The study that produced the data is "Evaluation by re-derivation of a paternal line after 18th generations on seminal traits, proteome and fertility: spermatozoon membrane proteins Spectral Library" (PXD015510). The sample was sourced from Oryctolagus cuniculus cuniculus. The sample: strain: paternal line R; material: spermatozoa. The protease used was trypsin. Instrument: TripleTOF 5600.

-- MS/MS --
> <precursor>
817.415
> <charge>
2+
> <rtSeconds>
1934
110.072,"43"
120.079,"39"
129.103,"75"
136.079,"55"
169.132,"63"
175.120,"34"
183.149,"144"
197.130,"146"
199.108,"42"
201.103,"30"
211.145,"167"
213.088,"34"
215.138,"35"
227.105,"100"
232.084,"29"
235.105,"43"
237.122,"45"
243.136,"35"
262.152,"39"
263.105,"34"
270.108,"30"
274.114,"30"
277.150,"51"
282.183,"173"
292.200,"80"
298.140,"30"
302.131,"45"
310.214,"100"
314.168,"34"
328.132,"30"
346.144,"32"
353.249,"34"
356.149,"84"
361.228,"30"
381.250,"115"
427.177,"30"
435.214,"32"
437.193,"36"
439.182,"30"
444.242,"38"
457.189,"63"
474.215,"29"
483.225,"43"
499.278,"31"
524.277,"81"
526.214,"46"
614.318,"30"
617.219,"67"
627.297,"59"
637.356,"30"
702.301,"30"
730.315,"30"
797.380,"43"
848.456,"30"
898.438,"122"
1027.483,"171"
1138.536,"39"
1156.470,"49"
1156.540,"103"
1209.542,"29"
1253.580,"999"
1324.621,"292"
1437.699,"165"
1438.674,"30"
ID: VPLAPEETC(+57.02)IYVSR
Probability: 0.99
Formula: C72H116N18O23S | Explained intensity: 68% | Bonds covered: 10 of 13 | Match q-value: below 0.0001 | Neutral mass: 1632.815 Da
Peak assignments:
y10	1253.580
y11	1324.621
int. PLA	282.183
y8	1027.483
int. PL	211.145
y12	1437.699
b2	197.130
int. PL-28	183.149
y7	898.438
b4	381.250
y9	1156.540
int. PE	227.105
b3	310.214
y4	524.277
b3-18	292.200
int. PEETC(+57.02)	617.219
a2	169.132
y10^2	627.297
int. PE-28	199.108
y2	262.152
y9-18	1138.536
y1	175.120
y5	637.356
int. APE	298.140